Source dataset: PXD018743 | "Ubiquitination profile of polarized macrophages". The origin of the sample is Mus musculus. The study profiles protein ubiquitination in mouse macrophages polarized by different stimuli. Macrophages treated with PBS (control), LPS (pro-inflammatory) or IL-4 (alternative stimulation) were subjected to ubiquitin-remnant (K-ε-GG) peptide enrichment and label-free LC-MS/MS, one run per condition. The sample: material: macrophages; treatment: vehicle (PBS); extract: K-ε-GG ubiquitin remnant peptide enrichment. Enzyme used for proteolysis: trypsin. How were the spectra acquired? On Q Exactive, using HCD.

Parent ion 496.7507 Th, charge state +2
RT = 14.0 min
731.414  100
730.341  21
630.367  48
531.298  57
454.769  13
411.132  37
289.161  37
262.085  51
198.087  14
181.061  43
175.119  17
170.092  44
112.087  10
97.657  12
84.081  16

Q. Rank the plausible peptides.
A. NM[Oxidation]TVK[GG]NR [very high]

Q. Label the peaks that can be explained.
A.
immonium R-NH3 112.087
y1 175.119
b2-CH4SO 198.087
b2 262.085
y2 289.161
y3 531.298
y4 630.367
y5 731.414

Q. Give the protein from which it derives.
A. Protein phosphatase EYA3 (Eya3, P97480), residues 218 to 224.

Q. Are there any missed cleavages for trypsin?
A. No missed cleavages.

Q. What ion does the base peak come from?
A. m/z 731.414 is y5: the last 5 residues (TVKNR), charge 1+.